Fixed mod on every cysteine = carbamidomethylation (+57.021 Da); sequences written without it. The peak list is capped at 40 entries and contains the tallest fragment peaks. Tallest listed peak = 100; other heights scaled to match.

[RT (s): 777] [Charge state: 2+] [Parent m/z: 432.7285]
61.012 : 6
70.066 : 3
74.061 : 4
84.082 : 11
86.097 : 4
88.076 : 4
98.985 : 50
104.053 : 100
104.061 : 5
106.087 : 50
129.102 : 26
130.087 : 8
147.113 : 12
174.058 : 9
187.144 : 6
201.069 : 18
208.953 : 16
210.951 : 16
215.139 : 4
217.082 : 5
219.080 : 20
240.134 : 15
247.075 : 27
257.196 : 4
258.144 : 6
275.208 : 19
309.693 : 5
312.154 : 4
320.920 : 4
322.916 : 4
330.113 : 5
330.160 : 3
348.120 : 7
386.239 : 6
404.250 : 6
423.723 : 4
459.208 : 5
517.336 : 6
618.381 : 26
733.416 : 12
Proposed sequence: MDTIEKK (99%)
Precursor mass error: +0.2 ppm
Share of listed intensity explained: 65%
Protein match: Transketolase (BATR1942_06975, A0ABM5LWU4)
Stretches of unproven order: none
Fragment matches:
Imm-T 74.061
Imm-K-NH3 84.082
Imm-L/I 86.097
Imm-M 104.053
y1-H2O 129.102
y1-NH3 130.087
y1 147.113
internal-TI-CO 187.144
internal-TI 215.139
internal-DT 217.082
a2 219.080
internal-EK-H2O 240.134
b2 247.075
y2-H2O 257.196
internal-EK 258.144
y2 275.208
y5++ 309.693
b3-H2O 330.113
b3 348.120
y3-H2O 386.239
y3 404.250
parent-H2O++ 423.723
internal-DTIE 459.208
y4 517.336
y5 618.381
y6 733.416

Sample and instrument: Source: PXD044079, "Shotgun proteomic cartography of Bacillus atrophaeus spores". Sample organism: Bacillus atrophaeus ATCC 9372. Conditions of this sample: strain: ATCC 9372; material: spores; extract: SDS-PAGE single band, trypsin digest. Peptides were produced with trypsin as the protease. Instrument for these spectra: Q Exactive HF.